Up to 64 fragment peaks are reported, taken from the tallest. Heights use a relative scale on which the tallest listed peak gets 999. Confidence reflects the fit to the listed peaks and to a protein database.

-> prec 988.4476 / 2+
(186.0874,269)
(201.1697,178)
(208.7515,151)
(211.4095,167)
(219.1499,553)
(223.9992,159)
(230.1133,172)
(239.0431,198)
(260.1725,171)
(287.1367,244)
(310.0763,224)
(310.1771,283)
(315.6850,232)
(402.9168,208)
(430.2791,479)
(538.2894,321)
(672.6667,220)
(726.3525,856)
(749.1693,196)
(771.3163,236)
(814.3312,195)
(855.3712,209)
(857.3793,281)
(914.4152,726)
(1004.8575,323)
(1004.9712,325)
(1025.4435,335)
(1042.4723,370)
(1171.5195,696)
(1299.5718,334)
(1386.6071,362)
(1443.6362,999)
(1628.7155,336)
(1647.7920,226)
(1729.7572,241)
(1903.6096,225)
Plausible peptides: {"VFTGQGSQEQGMGMDLYK": "confident, 99%"}
Modified residues: none
Formula: C84H130N22O29S2
Precursor mass error: -0.5 ppm
Share of listed intensity explained: 59%
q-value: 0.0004
Organism: Saccharomyces cerevisiae
Peptide ends: one end was not made by the enzyme
Order taken from the database: V1-F2, G4-Q5, G11-M12, G13-M14, D15-L16, Y17-K18
What each peak is: {"310.1771": "y2", "538.2894": "y4", "726.3525": "y6", "914.4152": "y8", "1042.4723": "y9", "1171.5195": "y10", "1299.5718": "y11", "1386.6071": "y12", "1443.6362": "y13", "1628.7155": "y15", "1729.7572": "y16", "1025.4435": "y9-NH3", "219.1499": "a2", "186.0874": "GQ internal", "287.1367": "TGQ internal"}

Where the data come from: The sample is from Saccharomyces cerevisiae. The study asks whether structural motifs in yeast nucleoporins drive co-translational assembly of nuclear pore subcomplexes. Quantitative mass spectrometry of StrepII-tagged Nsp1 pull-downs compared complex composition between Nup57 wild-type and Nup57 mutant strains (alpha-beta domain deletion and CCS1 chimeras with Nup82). Sample conditions: material: affinity pull-down eluate. Enzyme used for proteolysis: trypsin. Recorded on Orbitrap Fusion Lumos. Charge deconvolution was applied to those fragments whose charge was readable.